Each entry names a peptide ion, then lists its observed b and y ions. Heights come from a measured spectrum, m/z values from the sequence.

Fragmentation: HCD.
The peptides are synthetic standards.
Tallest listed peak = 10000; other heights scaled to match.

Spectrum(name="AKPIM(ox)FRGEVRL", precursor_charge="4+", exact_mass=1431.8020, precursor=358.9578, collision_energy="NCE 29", MZ=[132.102,200.139,279.159,288.203,297.192,365.222,387.271,410.276,411.897,438.756,454.596,459.255,512.274,516.314,568.816,573.336,617.342], relInt=[1400,1200,200,700,100,900,2600,1200,1899,10000,1400,200,4299,1300,2100,1000,6699], label=["y1+","b2+","b5++","y2+","b3+","y6++","y3+","b4+","y10+++","y7++","y11+++","b8++","y8++","y4+","y9++","y5+","y10++"])

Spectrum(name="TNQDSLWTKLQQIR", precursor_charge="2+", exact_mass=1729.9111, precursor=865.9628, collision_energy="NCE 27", MZ=[175.119,216.098,288.203,344.156,416.262,459.183,536.817,544.320,546.215,593.359,636.875,657.404,659.299,694.388,758.418,785.499,815.439,845.379,886.547,946.427,1072.626,1074.521,1185.710,1187.605,1272.742,1315.664,1387.769,1443.723,1515.828,1556.807], relInt=[2400,1700,1100,1100,1700,1600,600,4099,1300,300,4600,5698,1500,1300,5298,4299,2200,1500,9399,900,10000,300,2600,1300,3501,700,2700,500,800,700], label=["y1+","b2+","y2+","b3+","y3+","b4+","y8++","y4+","b5+","y9++","y10++","y5+","b6+","y11++","y12++","y6+","y13++","b7+","y7+","b8+","y8+","b9+","y9+","b10+","y10+","b11+","y11+","b12+","y12+","b13+"])

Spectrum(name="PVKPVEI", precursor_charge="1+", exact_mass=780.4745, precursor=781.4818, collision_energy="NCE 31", MZ=[197.128,261.145,325.223,360.213,422.276,457.266,521.345,585.361,650.387], relInt=[5601,1400,3899,400,500,10000,1000,3899,1500], label=["b2+","y2+","b3+","y3+","b4+","y4+","b5+","y5+","b6+"])

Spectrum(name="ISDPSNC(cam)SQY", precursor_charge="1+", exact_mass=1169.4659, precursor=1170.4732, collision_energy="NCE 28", MZ=[310.140,397.172,413.203,500.235,557.202,614.278,671.245,758.277,774.309,855.330,861.341,970.357,989.399,1057.389], relInt=[600,400,200,300,1000,2200,1100,300,3799,10000,2000,2000,2700,400], label=["y2+","y3+","b4+","b5+","y4+","b6+","y5+","y6+","b7+","y7+","b8+","y8+","b9+","y9+"])

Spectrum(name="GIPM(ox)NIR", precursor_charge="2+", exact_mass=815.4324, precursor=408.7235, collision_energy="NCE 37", MZ=[171.113,175.119,288.203,323.671,402.246,549.281,646.334], relInt=[1892,6484,1621,6758,10000,7026,4055], label=["b2+","y1+","y2+","y5++","y3+","y4+","y5+"])

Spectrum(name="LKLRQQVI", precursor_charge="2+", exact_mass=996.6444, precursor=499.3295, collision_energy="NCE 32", MZ=[132.102,231.170,242.186,320.219,355.270,384.248,433.782,442.787,511.371,639.430,643.389,756.473,767.489,866.557,884.568], relInt=[1801,1000,1500,300,400,3899,4299,3401,600,400,1899,10000,3999,1500,1899], label=["y1+","y2+","b2+","b5++","b3+","b6++","b7++","y7++","b4+","b5+","y5+","y6+","b6+","b7+","y7+"])

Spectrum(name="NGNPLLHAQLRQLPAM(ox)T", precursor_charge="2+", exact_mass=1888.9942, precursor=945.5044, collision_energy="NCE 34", MZ=[172.072,267.101,286.115,338.138,383.167,435.191,496.251,548.275,607.841,609.336,641.340,671.871,697.882,728.413,746.394,802.951,812.458,817.432,832.435,885.975,945.490,1073.577,1144.614,1281.673,1342.734,1394.757,1455.818,1604.894], relInt=[4126,2500,7749,750,2749,6626,2749,875,875,3000,1875,1875,500,2250,2500,3750,1625,1750,1625,625,10000,2749,5498,7627,750,2749,3374,875], label=["b2+","y2+","b3+","y3+","b4+","y4+","b5+","y5+","b11++","b6+","y11++","b12++","y12++","b13++","b7+","y14++","b15++","b8+","y7+","b16++","b9+","y9+","y10+","y11+","b12+","y12+","b13+","y14+"])

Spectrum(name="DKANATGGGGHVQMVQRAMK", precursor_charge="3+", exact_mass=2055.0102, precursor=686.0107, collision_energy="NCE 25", MZ=[244.129,483.723,728.369,778.893,814.411,871.433,906.951,991.518], relInt=[2500,1250,3750,6250,3750,6250,10000,1250], label=["b2+","b11++","y14++","y15++","y16++","y17++","y18++","y8+"])

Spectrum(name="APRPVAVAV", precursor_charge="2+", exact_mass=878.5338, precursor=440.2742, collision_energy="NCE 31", MZ=[118.086,189.123,261.163,296.682,325.198,346.216,521.319,592.357,691.425,762.462], relInt=[3501,4199,200,500,900,200,1100,10000,8501,3201], label=["y1+","y2+","b5++","b6++","b3+","b7++","b5+","b6+","b7+","b8+"])

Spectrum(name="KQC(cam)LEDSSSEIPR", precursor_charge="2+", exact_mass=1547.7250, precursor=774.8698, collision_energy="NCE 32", MZ=[175.119,257.161,272.172,385.256,417.191,514.298,530.276,601.330,646.793,659.318,688.362,710.822,774.345,861.377,890.421,948.409,1019.464,1035.441,1132.548,1164.484,1277.568,1292.579,1420.637], relInt=[1100,1801,4399,2300,1000,300,700,800,200,800,1400,700,3899,200,4600,200,5601,100,4299,900,700,10000,2600], label=["y1+","b2+","y2+","y3+","b3+","y4+","b4+","y5+","y11++","b5+","y6+","y12++","b6+","b7+","y8+","b8+","y9+","b9+","y10+","b10+","b11+","y11+","y12+"])

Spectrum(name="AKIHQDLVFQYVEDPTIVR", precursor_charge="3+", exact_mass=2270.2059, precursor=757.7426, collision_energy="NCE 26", MZ=[175.119,274.187,293.190,403.730,453.264,464.759,526.798,546.290,585.372,590.827,610.320,672.359,683.854,700.399,721.893,786.414,806.452,829.441,843.928,905.520,928.510,1052.589,1091.573,1180.647,1219.632], relInt=[1025,769,513,513,1794,513,1794,769,7690,6924,769,7437,769,4102,3845,769,769,10000,1025,3333,5898,1794,5127,1794,1025], label=["y1+","y2+","y5++","b7++","b8++","y8++","b9++","y9++","y5+","b10++","y10++","b11++","y11++","y6+","b12++","b13++","b7+","y7+","b14++","b8+","y8+","b9+","y9+","b10+","y10+"])

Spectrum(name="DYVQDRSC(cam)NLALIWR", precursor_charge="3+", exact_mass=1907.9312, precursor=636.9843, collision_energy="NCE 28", MZ=[175.119,279.098,294.187,361.198,378.166,474.282,566.800,569.733,587.366,626.275,644.851,658.404,702.364,718.335,766.394,771.488,815.928,885.531,897.459,1024.415,1132.593,1138.458,1322.579], relInt=[938,5415,312,1042,833,2188,833,417,4062,1562,938,5728,4792,312,10000,625,9165,625,208,417,312,1146,312], label=["y1+","b2+","y4++","y2+","b3+","y3+","y9++","b9++","y4+","b10++","y10++","y5+","y11++","b12++","y12++","y6+","y13++","y7+","y14++","b8+","y9+","b9+","b11+"])

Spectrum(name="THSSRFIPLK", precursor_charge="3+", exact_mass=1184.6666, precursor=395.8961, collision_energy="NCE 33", MZ=[147.113,179.128,239.114,260.197,285.143,326.146,357.250,358.677,415.219,430.771,463.746,474.287,520.288,542.817,569.279,716.347,829.432,860.535,947.567], relInt=[10000,200,6099,1700,2200,500,3101,5200,9199,500,1400,3101,300,700,600,2100,3701,200,400], label=["y1+","y3++","b2+","y2+","b5++","b3+","y3+","b6++","b7++","y7++","b8++","y8++","b9++","y9++","b5+","b6+","b7+","y7+","y8+"])